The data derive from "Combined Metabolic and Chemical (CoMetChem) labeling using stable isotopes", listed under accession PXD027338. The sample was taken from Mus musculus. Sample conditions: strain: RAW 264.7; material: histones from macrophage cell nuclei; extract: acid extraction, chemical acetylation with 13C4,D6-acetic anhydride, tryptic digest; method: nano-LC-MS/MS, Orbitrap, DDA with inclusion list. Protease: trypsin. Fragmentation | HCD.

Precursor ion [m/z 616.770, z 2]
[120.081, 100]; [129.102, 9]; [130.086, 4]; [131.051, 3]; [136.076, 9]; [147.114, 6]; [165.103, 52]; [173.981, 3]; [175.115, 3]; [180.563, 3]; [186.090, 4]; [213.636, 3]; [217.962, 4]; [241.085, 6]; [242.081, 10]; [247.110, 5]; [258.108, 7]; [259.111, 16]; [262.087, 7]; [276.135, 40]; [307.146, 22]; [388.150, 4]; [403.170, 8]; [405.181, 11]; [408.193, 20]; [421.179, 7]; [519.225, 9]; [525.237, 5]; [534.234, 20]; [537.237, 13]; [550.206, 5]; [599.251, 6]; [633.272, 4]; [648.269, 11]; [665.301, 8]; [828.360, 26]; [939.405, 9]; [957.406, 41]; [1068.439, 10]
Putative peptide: FQEYQETC[+57.0215]K, 99%
Modified residues: carbamidomethylation on C8; Elemental formula: C53H77N13O19S; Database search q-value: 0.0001; Observed mass: 1231.525 Da; Order not fixed by the main ion series: F1-Q2
Fragment ions:
- 120.081: Imm-F
- 129.102: y1-18
- 130.086: y1-17
- 136.076: Imm-Y
- 147.114: y1
- 258.108: int QE
- 259.111: b2-17
- 262.087: int TC[+57.0215]
- 276.135: b2
- 307.146: y2
- 388.150: b3-17
- 405.181: b3
- 408.193: y3
- 519.225: y4-18
- 534.234: y8-18^2
- 537.237: y4
- 648.269: y5-17
- 665.301: y5
- 828.360: y6
- 957.406: y7
- 1068.439: y8-17